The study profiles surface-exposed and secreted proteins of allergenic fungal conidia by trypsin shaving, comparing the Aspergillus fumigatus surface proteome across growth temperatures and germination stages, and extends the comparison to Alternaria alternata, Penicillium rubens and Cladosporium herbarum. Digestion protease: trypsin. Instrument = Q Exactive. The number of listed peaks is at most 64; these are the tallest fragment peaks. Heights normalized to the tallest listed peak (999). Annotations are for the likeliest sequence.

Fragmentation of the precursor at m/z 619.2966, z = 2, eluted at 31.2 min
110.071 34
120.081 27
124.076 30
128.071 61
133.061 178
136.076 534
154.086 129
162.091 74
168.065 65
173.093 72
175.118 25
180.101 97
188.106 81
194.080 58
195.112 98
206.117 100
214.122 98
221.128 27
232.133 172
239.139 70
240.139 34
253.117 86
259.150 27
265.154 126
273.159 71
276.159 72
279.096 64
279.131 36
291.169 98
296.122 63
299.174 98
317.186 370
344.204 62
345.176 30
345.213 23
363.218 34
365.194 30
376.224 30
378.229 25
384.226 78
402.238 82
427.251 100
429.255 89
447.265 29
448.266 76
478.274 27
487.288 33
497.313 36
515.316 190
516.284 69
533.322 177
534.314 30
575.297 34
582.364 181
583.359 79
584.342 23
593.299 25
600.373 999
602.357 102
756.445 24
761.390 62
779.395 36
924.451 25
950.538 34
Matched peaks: [(133.061, "y1 +N"), (296.122, "y2 +Y"), (365.194, "b4"), (478.274, "b5 +L"), (593.299, "b6 +D"), (779.395, "b8 +VS"), (279.096, "y2-NH3"), (575.297, "b6-H2O"), (761.390, "b8-H2O"), (924.451, "b9-H2O"), (110.071, "immonium H"), (136.076, "immonium Y")]
Peptide call: LGHGLDVSYYN
Posterior probability: 0.90
Chemical formula: C56H80N14O18 | Calculated mass: 1236.5775 Da | Intensity explained: 18% | Bond coverage: 6 of 10 | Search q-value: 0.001 | Neutral mass: 1236.579 Da | Termini: one end was not made by the enzyme